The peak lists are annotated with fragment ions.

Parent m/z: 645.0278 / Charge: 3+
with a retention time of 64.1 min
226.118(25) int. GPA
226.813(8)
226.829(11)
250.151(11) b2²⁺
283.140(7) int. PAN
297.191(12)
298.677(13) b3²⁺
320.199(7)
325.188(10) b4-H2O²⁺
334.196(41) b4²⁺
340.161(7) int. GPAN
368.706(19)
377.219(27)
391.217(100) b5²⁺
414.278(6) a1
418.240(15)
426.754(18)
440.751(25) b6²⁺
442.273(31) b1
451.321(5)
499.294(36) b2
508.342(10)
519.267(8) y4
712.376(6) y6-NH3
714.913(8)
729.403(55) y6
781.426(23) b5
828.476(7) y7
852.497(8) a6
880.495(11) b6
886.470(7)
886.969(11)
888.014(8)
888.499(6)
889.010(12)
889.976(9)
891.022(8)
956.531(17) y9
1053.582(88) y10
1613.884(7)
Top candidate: (+304.21)-HGPANVPGAVPLWSAR (confidence 0.99)
Modified residues: a TMTpro tag on the N-terminus
Monoisotopic mass: 1932.0655 Da
Error: -2.0 ppm
Intensity explained: 72%
Bonds covered: 10 of 15
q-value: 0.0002
From protein: AmpG protein (Bd0333, Q6MQW9)
Neutral mass: 1932.062 Da
Stretches of unproven order: G8-A9, P11-L12, W13-R16

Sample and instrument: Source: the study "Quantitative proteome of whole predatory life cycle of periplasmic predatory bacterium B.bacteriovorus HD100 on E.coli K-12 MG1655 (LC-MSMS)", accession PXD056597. Source species: Bdellovibrio bacteriovorus HD100. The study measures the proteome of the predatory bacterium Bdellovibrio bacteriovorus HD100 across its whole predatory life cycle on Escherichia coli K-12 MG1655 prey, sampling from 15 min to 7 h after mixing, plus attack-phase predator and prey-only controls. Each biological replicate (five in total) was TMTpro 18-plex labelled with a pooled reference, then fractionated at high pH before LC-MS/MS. Experimental condition: strain: HD100 and K-12 MG1655; material: cell pellet; genotype: wild type; medium: Ca/HEPES buffer. Protease: trypsin. Measured on Orbitrap Fusion Lumos.